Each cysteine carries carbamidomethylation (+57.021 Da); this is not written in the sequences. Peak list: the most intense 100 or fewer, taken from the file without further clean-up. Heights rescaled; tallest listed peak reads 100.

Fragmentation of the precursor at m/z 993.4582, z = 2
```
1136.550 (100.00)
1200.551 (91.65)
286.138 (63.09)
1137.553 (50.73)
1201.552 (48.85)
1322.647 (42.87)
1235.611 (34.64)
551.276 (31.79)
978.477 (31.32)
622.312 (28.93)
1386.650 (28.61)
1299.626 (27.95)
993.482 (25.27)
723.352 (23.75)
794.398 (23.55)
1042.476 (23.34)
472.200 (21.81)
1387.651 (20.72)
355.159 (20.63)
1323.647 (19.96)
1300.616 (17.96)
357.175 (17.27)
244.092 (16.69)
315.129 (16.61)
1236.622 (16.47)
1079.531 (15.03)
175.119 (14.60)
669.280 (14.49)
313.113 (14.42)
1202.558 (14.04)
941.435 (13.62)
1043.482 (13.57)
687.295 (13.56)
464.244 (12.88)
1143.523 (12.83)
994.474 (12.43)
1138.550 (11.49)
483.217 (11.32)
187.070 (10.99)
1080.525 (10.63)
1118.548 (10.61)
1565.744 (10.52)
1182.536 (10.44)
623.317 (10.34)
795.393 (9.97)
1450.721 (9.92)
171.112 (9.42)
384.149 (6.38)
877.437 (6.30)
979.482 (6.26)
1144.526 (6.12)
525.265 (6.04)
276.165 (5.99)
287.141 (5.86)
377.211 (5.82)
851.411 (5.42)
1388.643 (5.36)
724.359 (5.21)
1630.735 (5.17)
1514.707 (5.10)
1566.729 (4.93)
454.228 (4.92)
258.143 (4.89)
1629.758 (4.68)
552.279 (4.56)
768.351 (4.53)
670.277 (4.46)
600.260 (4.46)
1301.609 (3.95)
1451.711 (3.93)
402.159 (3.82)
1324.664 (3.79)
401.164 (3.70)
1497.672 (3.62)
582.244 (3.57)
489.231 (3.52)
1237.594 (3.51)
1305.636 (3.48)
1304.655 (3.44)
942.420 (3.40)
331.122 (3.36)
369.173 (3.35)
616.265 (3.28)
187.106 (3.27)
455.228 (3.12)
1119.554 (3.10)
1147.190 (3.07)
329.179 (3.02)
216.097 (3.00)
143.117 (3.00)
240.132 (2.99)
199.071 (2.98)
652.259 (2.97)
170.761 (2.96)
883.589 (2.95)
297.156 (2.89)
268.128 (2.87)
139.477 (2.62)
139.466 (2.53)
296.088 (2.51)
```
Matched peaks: 175.119 y(1) +R; 276.165 y(2) +T; 377.211 y(3) +T; 464.244 y(4) +S; 551.276 y(5) +S; 622.312 y(6) +A; 723.352 y(7) +T; 794.398 y(8) +A; 941.435 y(9) +M(ox); 1042.476 y(10) +T; 1143.523 y(11) +T; 1200.551 y(12) +G; 1299.626 y(13) +V; 1386.650 y(14) +S; 1514.707 y(15) +Q; 187.070 b(2) +AD; 286.138 b(3) +V; 357.175 b(4) +A; 472.200 b(5) +D; 600.260 b(6) +Q; 687.295 b(7) +S; 877.437 y(9)-CH4SO; 978.477 y(10)-CH4SO; 1079.531 y(11)-CH4SO; 1136.550 y(12)-CH4SO; 1182.536 y(12)-H2O; 1235.611 y(13)-CH4SO; 1322.647 y(14)-CH4SO; 1497.672 y(15)-NH3; 268.128 b(3)-H2O; 582.244 b(6)-H2O; 669.280 b(7)-H2O; 768.351 b(8)-H2O; 258.143 a(3); 329.179 a(4); 143.117 int VA-CO; 171.112 int VA; 187.106 int SV; 216.097 int QS; 244.092 int DQ; 313.113 int DQS-H2O; 315.129 int ADQ; 331.122 int DQS; 401.164 int DVAD; 402.159 int ADQS; 287.141 b(3)+i; 552.279 y(5)+i; 623.317 y(6)+i; 724.359 y(7)+i; 979.482 y(10)-CH4SO+i; 1043.482 y(10)+i; 1080.525 y(11)-CH4SO+i; 1137.553 y(12)-CH4SO+i; 1138.550 y(12)-CH4SO+2i; 1144.526 y(11)+i; 1201.552 y(12)+i; 1202.558 y(12)+2i; 1236.622 y(13)-CH4SO+i; 1323.647 y(14)-CH4SO+i; 1387.651 y(14)+i; 1388.643 y(14)+2i
Best hit: ADVADQSVGTTM(ox)ATASSTTR
Match confidence: 99%
Modifications: oxidation on M12
Formula: C77H132N24O35S
Theoretical neutral mass: 1984.9008 Da
Share of listed intensity explained: 82%
Bonds covered: 18 of 19
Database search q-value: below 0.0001

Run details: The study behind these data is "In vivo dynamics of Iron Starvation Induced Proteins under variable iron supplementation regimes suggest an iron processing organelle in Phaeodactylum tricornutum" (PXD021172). Taxonomy: Phaeodactylum tricornutum. Recorded for this sample: material: cells. Enzyme used for proteolysis: trypsin. Tandem mass spectra were obtained on Q Exactive Plus.